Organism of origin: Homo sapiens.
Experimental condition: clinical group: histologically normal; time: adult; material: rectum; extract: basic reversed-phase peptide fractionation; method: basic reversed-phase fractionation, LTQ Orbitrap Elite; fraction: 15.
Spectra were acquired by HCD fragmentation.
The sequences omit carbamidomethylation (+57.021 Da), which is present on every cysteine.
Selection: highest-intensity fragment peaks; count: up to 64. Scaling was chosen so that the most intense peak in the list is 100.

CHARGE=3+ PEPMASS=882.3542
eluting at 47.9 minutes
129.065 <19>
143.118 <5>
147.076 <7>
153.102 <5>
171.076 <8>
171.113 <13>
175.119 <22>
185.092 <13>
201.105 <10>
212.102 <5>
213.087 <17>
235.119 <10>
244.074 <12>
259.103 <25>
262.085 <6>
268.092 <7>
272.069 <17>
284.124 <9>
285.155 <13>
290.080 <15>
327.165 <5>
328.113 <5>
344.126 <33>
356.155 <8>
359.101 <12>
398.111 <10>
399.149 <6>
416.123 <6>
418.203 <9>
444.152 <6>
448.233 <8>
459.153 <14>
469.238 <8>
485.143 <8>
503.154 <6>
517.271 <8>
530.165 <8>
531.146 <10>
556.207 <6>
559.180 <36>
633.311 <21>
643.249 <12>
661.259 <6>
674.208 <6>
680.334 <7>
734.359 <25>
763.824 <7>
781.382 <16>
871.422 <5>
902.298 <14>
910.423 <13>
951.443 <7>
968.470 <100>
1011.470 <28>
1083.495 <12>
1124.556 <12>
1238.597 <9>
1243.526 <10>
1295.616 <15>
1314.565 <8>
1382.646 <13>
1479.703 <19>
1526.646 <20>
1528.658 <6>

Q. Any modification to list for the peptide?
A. The answer is no.

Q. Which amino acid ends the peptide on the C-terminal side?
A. R, that is, arginine.

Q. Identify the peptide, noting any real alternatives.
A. ECSGNIDPMDPDACDPHTGQCLR
Probability: 0.99

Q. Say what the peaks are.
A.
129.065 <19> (unassigned)
143.118 <5> (unassigned)
147.076 <7> (unassigned)
153.102 <5> (unassigned)
171.076 <8> (unassigned)
171.113 <13> (unassigned)
175.119 <22> (y1)
185.092 <13> (int DP-28)
201.105 <10> (unassigned)
212.102 <5> (unassigned)
213.087 <17> (int DP)
235.119 <10> (int PH)
244.074 <12> (unassigned)
259.103 <25> (int SGN)
262.085 <6> (a2)
268.092 <7> (unassigned)
272.069 <17> (b2-18)
284.124 <9> (int PDA)
285.155 <13> (int GNI)
290.080 <15> (b2)
327.165 <5> (unassigned)
328.113 <5> (int DPD)
344.126 <33> (int DPM)
356.155 <8> (unassigned)
359.101 <12> (b3-18)
398.111 <10> (unassigned)
399.149 <6> (int DPDA)
416.123 <6> (b4-18)
418.203 <9> (unassigned)
444.152 <6> (int PDAC)
448.233 <8> (y3)
459.153 <14> (int DPMD)
469.238 <8> (unassigned)
485.143 <8> (unassigned)
503.154 <6> (unassigned)
517.271 <8> (unassigned)
530.165 <8> (b5-18)
531.146 <10> (b5-17)
556.207 <6> (int PMDPD)
559.180 <36> (int PDACD)
633.311 <21> (y5)
643.249 <12> (b6-18)
661.259 <6> (b6)
674.208 <6> (unassigned)
680.334 <7> (unassigned)
734.359 <25> (y6)
763.824 <7> (y13^2)
781.382 <16> (unassigned)
871.422 <5> (y7)
902.298 <14> (unassigned)
910.423 <13> (unassigned)
951.443 <7> (y8-17)
968.470 <100> (y8)
1011.470 <28> (unassigned)
1083.495 <12> (y9)
1124.556 <12> (unassigned)
1238.597 <9> (unassigned)
1243.526 <10> (y10)
1295.616 <15> (unassigned)
1314.565 <8> (y11)
1382.646 <13> (unassigned)
1479.703 <19> (unassigned)
1526.646 <20> (y13)
1528.658 <6> (unassigned)

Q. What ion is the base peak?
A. Peak m/z 968.470 -> y8: the last 8 residues (PHTGQCLR), charge 1+.

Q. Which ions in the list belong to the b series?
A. b2 and b6.

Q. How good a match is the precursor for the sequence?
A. The error is -0.1 ppm relative to the theoretical m/z of 882.3543.

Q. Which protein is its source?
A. Laminin subunit beta-2 (LAMB2, P55268), residues 987 to 1009.